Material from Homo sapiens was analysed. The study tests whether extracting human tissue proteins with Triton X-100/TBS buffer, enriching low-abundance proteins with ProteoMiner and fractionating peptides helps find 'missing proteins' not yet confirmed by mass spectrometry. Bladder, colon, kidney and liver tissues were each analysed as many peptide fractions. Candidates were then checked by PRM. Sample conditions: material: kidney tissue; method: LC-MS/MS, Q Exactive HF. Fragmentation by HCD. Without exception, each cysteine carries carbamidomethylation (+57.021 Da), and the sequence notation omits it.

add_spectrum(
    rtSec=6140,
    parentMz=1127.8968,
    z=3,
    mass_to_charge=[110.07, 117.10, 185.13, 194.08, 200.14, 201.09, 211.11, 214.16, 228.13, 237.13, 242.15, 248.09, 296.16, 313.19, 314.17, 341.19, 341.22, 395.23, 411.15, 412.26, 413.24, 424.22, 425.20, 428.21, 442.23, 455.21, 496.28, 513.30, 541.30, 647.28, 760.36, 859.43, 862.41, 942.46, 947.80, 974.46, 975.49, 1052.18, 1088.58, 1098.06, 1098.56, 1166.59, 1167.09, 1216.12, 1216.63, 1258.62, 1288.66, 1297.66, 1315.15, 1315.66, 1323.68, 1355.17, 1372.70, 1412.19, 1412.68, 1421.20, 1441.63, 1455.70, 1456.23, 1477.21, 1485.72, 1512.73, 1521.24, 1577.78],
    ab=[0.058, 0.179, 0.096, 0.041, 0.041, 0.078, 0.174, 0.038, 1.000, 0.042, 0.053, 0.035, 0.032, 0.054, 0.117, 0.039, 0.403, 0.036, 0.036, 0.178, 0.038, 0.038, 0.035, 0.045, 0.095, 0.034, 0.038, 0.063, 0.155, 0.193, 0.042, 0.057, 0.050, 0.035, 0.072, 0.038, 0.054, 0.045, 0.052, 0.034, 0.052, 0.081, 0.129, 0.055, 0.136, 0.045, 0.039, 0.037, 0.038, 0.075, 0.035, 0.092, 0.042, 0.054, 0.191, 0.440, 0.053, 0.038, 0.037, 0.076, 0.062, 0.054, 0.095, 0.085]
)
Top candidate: VQLAEPDLEQAAHLIQALSNHEDVIHVYDN
Estimated confidence: 90%
Share of listed intensity explained: 75%; Cleavages seen: 13 of 29; Protein: Translational activator of cytochrome c oxidase 1 (TACO1, Q9BSH4); Protein positions: 266-295; Observed mass: 3380.669 Da; Order not fixed by the main ion series: V1-Q2, P6-D7, E9-L18, S19-E22, H26-V27, D29-N30
Ion assignments: y2 = 248.09, y3 = 411.15, y5 = 647.28, y6 = 760.36, y7 = 859.43, y8 = 974.46, y12 = 1441.63, y22²⁺ = 1258.62, y23²⁺ = 1315.15, y25²⁺ = 1421.20, y26²⁺ = 1485.72, y27²⁺ = 1521.24, y28²⁺ = 1577.78, y28³⁺ = 1052.18, b2 = 228.13, b3 = 341.22, b4 = 412.26, b5 = 541.30, y25-H2O²⁺ = 1412.19, y25-NH3²⁺ = 1412.68, y26-NH3²⁺ = 1477.21, y27-NH3²⁺ = 1512.73, b2-NH3 = 211.11, b4-NH3 = 395.23, a2 = 200.14, a5 = 513.30, int. LA = 185.13, int. AE = 201.09, int. QL-CO = 214.16, int. HV = 237.13, int. QL = 242.15, int. LAE-H2O = 296.16, int. QLA = 313.19, int. LAE = 314.17, int. QLAE = 442.23, int. EPDL = 455.21, H immonium = 110.07, y23²⁺ M+1 = 1315.66